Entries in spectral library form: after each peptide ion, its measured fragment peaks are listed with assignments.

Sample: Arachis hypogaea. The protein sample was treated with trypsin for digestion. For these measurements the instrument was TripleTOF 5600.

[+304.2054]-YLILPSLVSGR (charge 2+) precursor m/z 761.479
[
    136.070 [2]
    141.090 [2]
    143.098 [3]
    145.100 [4]
    147.104 [3]
    163.110 [1]
    175.115 [3]
    201.177 [7]
    203.180 [2]
    219.187 [3]
    221.191 [2]
    259.094 [2]
    277.150 [1]
    280.161 [2]
    298.177 [3] "internal LPS"
    305.207 [4]
    319.174 [2] "y3"
    376.244 [2]
    397.250 [2] "internal PSLV"
    418.243 [1] "y4"
    420.241 [1]
    440.278 [5] "a1"
    448.277 [1]
    451.311 [2]
    451.331 [2]
    468.277 [20] "b1"
    469.299 [1]
    484.268 [1]
    553.367 [2] "a2"
    581.346 [4]
    581.364 [8] "b2"
    581.383 [2]
    694.438 [4] "b3"
    694.459 [6]
    695.477 [1]
    715.420 [15] "y7"
    715.444 [3]
    802.479 [1]
    807.545 [4] "b4"
    828.478 [2] "y8"
    828.515 [9]
    828.542 [3]
    941.588 [8] "y9"
    941.610 [4]
    941.632 [4]
    1054.676 [10] "y10"
    1054.708 [12]
    1054.763 [1]
    1055.724 [2]
    1217.760 [41]
    1217.828 [3]
    1218.736 [5]
    1219.758 [4]
    1219.794 [2]
    1303.745 [2]
    1303.781 [3]
    1303.804 [2]
    1375.853 [2]
    1375.900 [1]
    1377.895 [1]
    1378.903 [2]
    1379.851 [1]
    1521.953 [100]
    1744.954 [2]
]
Posterior probability: 99%

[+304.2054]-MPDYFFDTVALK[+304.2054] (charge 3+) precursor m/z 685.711
[
    136.076 [18] "imm(Y)"
    141.098 [12]
    143.097 [6]
    145.098 [7]
    145.106 [7]
    147.112 [5]
    173.127 [7] "internal TV-CO"
    201.122 [7] "internal TV"
    201.181 [25]
    213.084 [10] "internal PD"
    215.125 [8]
    217.082 [7] "internal DT"
    219.192 [24]
    259.092 [6]
    263.098 [7]
    267.155 [6]
    272.169 [6]
    305.207 [16]
    305.223 [7]
    346.137 [21]
    364.153 [7]
    376.148 [9] "internal PDY"
    408.251 [9] "a1"
    435.254 [8]
    436.252 [100] "b1"
    451.316 [83] "y1"
    495.228 [7]
    564.377 [12]
    564.393 [24] "y2"
    564.412 [36]
    635.417 [20]
    635.440 [68] "y3"
    636.428 [6]
    648.315 [7]
    648.342 [40] "b3"
    701.845 [6]
    734.531 [11]
    783.404 [11] "a4"
    785.303 [9]
    785.330 [11]
    811.368 [15]
    811.383 [14]
    811.391 [9] "b4"
    811.407 [35]
    811.435 [13]
    835.577 [7]
    868.347 [7]
    930.483 [11]
    958.411 [12]
    958.447 [33] "b5"
    958.494 [30]
    958.526 [9]
    959.470 [11]
    1105.518 [6] "b6"
    1105.580 [7]
    1220.582 [9] "b7"
    1303.565 [5]
    1303.598 [13] "b8-H2O"
    1303.608 [6]
    1303.646 [11]
    1304.632 [7]
    1321.606 [12] "b8"
    1321.624 [6]
    1374.674 [6]
]
Posterior probability: 99%

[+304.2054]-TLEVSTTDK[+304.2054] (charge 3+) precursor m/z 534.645
[
    102.048 [5]
    110.063 [7]
    136.070 [5]
    141.085 [5]
    143.096 [10]
    145.096 [7]
    145.108 [4]
    147.103 [10]
    153.100 [5]
    159.096 [5]
    163.106 [4]
    171.066 [4]
    185.085 [6]
    189.079 [4]
    201.178 [31]
    203.179 [15]
    219.188 [18]
    221.185 [5]
    305.208 [19]
    323.211 [4]
    323.225 [4]
    374.228 [4]
    376.255 [4]
    388.227 [4]
    388.238 [10]
    388.254 [11]
    406.240 [8]
    406.258 [20] "b1"
    410.228 [4]
    440.272 [4]
    451.310 [40] "y1"
    451.328 [16]
    491.344 [5] "a2"
    501.329 [7] "b2-H2O"
    519.341 [23] "b2"
    519.359 [8]
    566.333 [19]
    566.352 [21] "y2"
    620.387 [10] "a3"
    630.372 [6] "b3-H2O"
    647.387 [4]
    648.342 [5]
    648.378 [5]
    648.391 [100] "b3"
    658.396 [6]
    667.395 [10] "y3"
    667.422 [10]
    719.471 [6]
    732.416 [4]
    732.422 [4]
    747.459 [21] "b4"
    768.440 [6] "y4"
    768.464 [5]
    816.454 [4]
    816.482 [4] "b5-H2O"
    816.502 [8]
    819.457 [9]
    819.482 [6]
    834.505 [11]
    855.462 [7] "y5"
    855.510 [4]
    917.547 [6]
    1018.595 [4]
    1599.998 [23]
]
Posterior probability: 99%